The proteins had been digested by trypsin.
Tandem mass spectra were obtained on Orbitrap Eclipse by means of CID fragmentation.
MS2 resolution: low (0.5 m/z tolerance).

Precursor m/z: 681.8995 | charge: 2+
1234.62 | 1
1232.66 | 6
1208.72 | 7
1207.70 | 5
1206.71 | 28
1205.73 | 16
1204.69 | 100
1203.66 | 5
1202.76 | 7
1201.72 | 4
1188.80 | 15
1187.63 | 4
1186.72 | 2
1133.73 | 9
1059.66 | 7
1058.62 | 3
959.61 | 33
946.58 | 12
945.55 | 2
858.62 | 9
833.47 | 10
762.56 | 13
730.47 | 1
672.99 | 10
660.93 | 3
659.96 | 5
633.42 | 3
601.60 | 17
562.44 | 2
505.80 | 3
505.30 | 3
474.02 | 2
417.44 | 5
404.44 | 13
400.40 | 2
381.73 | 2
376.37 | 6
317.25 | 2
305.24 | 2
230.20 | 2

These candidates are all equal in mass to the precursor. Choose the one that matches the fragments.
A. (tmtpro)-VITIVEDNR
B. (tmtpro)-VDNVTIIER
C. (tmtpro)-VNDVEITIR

(tmtpro)-VDNVTIIER (B).

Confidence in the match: 0.98
Labelled peaks: 417.44 y3, 959.61 y8, 404.44 b1, 633.42 b3, 833.47 b5, 946.58 b6, 1059.66 b7, 1188.80 b8, 400.40 y3-NH3, 376.37 a1, 672.99 precursor-H2O(2+)